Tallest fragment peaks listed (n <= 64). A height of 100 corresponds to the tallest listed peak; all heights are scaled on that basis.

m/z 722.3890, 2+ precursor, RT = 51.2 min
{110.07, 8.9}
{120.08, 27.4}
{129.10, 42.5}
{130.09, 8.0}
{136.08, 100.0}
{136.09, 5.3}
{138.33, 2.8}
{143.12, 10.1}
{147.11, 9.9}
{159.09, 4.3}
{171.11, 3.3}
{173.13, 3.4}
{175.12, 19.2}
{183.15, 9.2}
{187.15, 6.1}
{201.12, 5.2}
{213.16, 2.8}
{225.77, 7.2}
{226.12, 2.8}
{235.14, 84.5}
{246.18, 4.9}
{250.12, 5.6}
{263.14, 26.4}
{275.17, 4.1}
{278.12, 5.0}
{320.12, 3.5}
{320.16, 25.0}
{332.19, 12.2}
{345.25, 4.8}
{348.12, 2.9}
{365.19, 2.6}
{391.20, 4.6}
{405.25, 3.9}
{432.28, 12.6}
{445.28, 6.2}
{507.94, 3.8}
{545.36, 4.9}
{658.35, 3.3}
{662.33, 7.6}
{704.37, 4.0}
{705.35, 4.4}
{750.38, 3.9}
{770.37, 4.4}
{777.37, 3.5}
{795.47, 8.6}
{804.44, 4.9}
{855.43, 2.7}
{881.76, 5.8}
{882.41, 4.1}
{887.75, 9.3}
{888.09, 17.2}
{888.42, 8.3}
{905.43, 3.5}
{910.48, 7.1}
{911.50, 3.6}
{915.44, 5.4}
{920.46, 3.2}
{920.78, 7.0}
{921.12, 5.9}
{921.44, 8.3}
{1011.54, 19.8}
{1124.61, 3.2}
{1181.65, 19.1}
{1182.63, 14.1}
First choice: YVGLTDSYLSVVK - confident
Mods: none | Elemental formula: C67H106N14O21 | Calculated monoisotopic mass: 1442.7657 Da | Precursor mass error: -1.6 ppm | Bond coverage: 10 of 12 | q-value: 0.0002 | Precursor neutral mass: 1442.763 Da | Stretches of unproven order: Y1-V2, S7-Y8
Annotated peaks: 129.10 (y1-H2O) | 130.09 (y1-NH3) | 136.08 (immonium Y) | 143.12 (int GL-CO) | 147.11 (y1) | 171.11 (int GL) | 173.13 (int LS-CO) | 201.12 (int LS) | 235.14 (a2) | 246.18 (y2) | 263.14 (b2) | 320.16 (b3) | 345.25 (y3) | 432.28 (y4) | 545.36 (y5) | 795.47 (y7) | 910.48 (y8) | 1011.54 (y9) | 1124.61 (y10) | 1181.65 (y11)

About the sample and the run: The sample was digested using trypsin. Which fragmentation method? HCD.